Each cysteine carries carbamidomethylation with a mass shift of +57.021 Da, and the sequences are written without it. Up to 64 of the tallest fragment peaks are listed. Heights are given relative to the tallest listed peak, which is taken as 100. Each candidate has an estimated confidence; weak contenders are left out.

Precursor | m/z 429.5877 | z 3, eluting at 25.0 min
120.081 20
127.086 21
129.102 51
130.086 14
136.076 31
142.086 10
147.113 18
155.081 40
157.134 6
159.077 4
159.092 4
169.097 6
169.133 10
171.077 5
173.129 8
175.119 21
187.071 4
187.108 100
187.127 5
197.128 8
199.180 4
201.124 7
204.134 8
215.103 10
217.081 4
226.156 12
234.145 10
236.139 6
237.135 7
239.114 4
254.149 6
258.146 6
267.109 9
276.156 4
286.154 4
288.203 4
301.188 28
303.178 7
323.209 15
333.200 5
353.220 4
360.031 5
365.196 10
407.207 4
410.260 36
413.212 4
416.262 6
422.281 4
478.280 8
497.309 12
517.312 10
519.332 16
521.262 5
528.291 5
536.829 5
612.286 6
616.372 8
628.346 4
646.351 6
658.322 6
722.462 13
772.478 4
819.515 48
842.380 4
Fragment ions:
147.113: y1 +K
204.134: y2 +G
301.188: y3 +P
497.309: y5 +PV
722.462: y7 +PK
819.515: y8 +P
410.260: y8^2+
536.829: y11^2+ +GPV
215.103: b2 +DV
129.102: y1-H2O
130.086: y1-NH3
353.220: y7-NH3^2+
187.108: a2
254.149: int. VGP
323.209: int. PPK
519.332: int. PVPPK
Sequence: DVGPVPPKPVPGK (99%)
Calculated monoisotopic mass: 1285.7394 Da | Share of listed intensity explained: 49% | Protein: Disks large homolog 3 (Dlg3, P70175) | Taxon: Mus musculus | Measured neutral mass: 1285.741 Da | Residues the ladder does not order: D1-V2, G3-V5, P7-K8, P9-V10

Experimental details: Sample: Mus musculus. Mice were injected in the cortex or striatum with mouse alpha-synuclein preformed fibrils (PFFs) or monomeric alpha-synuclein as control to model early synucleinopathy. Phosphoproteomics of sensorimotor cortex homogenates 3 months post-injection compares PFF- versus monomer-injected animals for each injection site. Recorded for this sample: strain: C57; material: sensorimotor cortex homogenate; treatment: alpha-synuclein preformed fibrils; time: 3 months post-injection; extract: phosphopeptide enrichment (PolyMAC). Digested with trypsin. Spectra were acquired by HCD fragmentation; the instrument was Orbitrap Fusion Lumos.